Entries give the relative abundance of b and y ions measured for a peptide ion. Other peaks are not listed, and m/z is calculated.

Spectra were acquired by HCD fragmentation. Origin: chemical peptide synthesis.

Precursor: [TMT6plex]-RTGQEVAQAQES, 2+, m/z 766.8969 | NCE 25
235.09 3 y2
363.15 5 y3
386.27 3 b1
434.19 3 y4
450.76 2 b6^2+
486.28 2 b7^2+
550.31 16 b8^2+
562.25 3 y5
585.83 16 b9^2+
633.28 3 y6
649.85 58 b10^2+
672.40 1 b4
714.38 100 b11^2+
732.35 2 y7
801.44 5 b5
900.51 8 b6
971.55 7 b7
1099.61 8 b8
1170.64 8 b9
1298.70 4 b10

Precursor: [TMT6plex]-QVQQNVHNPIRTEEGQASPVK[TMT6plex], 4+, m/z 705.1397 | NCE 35
286.70 34 y3^2+
330.22 7 y4^2+
358.23 15 b1
376.28 55 y1
457.30 23 b2
475.34 27 y2
532.30 16 b7^2+
572.40 100 y3
585.36 24 b3
589.32 25 b8^2+
635.00 3 b14^3+
659.43 31 y4
696.70 18 b16^3+
713.41 18 b4
720.38 12 b17^3+
730.47 13 y5
749.39 6 b18^3+
772.44 2 y12^2+
820.78 3 y20^3+
820.96 61 y13^2+
827.46 49 b5
877.98 29 y14^2+
887.48 8 b13^2+
915.55 6 y7
926.53 34 b6
946.51 23 y15^2+
952.00 13 b14^2+
980.51 12 b15^2+
1044.54 20 b16^2+
1063.58 4 b7
1080.06 8 b17^2+
1123.58 5 b18^2+
1177.63 5 b8

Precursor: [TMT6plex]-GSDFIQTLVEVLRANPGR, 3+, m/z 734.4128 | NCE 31
175.12 42 y1
329.19 25 y3
441.77 42 y8^2+
443.24 8 y4
489.25 67 b3
514.27 17 y5
636.32 33 b4
749.40 33 b5
783.46 8 y7
844.48 17 b13^2+
856.99 100 y15^2+
877.46 17 b6
880.00 8 b14^2+
937.02 42 b15^2+
958.02 8 y17^2+
978.51 17 b7
1014.06 50 b17^2+
1091.59 8 b8
1190.66 8 b9
1319.70 17 b10

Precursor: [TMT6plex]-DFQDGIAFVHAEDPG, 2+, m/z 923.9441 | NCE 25
173.09 2 y2
345.20 2 b1
620.32 1 b3
625.26 9 y6
680.35 19 b10^2+
715.87 18 b11^2+
724.33 2 y7
735.35 9 b4
780.39 22 b12^2+
837.90 100 b13^2+
886.43 2 b14^2+
905.46 6 b6
942.43 1 y9
976.49 7 b7
1112.54 1 y11
1123.56 6 b8
1222.63 11 b9